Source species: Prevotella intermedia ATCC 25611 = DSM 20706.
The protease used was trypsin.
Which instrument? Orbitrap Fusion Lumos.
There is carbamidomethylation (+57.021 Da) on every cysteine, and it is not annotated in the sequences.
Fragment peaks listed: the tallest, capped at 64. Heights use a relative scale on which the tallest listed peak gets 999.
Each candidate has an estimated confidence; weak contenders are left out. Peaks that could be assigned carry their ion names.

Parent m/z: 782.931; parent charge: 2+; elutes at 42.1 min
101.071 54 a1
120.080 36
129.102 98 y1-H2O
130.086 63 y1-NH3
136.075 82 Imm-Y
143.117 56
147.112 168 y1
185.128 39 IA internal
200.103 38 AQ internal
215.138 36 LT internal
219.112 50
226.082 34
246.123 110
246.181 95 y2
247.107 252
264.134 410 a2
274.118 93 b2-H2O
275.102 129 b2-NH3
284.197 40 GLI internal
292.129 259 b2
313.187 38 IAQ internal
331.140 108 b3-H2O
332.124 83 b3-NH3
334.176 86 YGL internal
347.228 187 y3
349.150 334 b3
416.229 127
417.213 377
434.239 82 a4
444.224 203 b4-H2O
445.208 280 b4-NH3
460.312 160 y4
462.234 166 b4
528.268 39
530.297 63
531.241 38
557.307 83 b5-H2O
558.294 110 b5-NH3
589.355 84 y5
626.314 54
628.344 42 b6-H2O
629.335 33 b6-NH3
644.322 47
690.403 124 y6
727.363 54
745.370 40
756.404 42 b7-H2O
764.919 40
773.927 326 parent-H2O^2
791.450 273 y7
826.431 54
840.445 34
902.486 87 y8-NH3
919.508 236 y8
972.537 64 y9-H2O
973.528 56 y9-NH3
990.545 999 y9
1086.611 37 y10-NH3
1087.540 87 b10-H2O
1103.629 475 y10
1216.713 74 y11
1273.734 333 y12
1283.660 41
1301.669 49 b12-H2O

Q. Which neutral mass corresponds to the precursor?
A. Using (m/z − 1.00728) × 2, the mass is 1563.847 Da.

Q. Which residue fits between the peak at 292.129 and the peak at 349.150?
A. The residue matching the gap of 57.021 is glycine (G), residue mass 57.021.

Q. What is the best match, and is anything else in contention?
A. QYGLIAQTTELTVK
Conf.: 0.99

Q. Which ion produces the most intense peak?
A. m/z 990.545 = y9; the last 9 residues (AQTTELTVK), charge 1+.

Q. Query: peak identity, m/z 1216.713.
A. m/z 1216.713 is y11: the last 11 residues (LIAQTTELTVK), charge 1+.